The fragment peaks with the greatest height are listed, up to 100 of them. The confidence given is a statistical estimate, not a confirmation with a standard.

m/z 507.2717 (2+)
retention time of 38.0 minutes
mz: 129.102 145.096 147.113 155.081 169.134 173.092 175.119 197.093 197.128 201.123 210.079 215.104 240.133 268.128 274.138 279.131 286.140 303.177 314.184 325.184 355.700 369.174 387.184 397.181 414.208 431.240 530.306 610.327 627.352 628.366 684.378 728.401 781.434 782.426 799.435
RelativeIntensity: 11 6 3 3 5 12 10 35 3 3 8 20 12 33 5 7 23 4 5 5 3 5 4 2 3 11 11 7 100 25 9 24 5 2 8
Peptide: [+42.0106]-ATATPVQQR, 99%
Monoisotopic mass: 1012.5302 Da | Error: -1.3 ppm | Intensity explained: 81% | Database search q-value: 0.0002
Identified fragments: y5 627.352, b2-H2O 197.093, b3-H2O 268.128, y6 728.401, b3 286.140, b2 215.104, internal-TA 173.092, y4 530.306, y3 431.240, y1 175.119, y7 799.435, y5-NH3 610.327, internal-TA-CO 145.096, internal-PV-CO 169.134, internal-PVQ 325.184, y7-H2O 781.434, b4-H2O 369.174, y5++ 314.184, internal-TAT 274.138, y2 303.177, b4 387.184, y6-H2O++ 355.700, internal-PV 197.128, y3-NH3 414.208, internal-TA-H2O 155.081, y7-NH3 782.426

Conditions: Sample origin: Rattus norvegicus. The sample was digested using trypsin. Spectrometer: Q Exactive.